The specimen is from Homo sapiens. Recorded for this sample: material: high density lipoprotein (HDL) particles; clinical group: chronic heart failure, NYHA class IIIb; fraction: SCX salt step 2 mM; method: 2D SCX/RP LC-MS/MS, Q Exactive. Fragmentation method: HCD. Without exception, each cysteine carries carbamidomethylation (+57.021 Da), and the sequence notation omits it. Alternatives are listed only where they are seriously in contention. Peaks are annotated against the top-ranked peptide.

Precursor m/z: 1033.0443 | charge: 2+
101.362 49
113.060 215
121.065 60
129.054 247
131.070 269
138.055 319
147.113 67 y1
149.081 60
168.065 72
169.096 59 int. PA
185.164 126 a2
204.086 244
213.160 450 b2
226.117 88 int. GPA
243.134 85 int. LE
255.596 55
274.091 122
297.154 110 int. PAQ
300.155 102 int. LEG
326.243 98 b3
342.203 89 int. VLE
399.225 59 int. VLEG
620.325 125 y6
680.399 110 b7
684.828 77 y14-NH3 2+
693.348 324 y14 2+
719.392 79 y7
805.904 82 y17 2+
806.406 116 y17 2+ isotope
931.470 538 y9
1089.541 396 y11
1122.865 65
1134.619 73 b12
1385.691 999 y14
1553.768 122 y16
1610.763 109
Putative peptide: IVLEGPAPAQGTPDVSSALDK
Match probability: 99%
Formula: C90H149N23O32
Theoretical neutral mass: 2064.0739 Da
Mass error: +0.1 ppm
Share of listed intensity explained: 70%
Protein match: Apolipoprotein C-I (APOC1, P02654)
Location: 16-36
Measured neutral mass: 2064.074 Da
Order not shown by the fragments: I1-V2, P6-A7, P8-Q10, G11-T12, P13-D14, S16-D20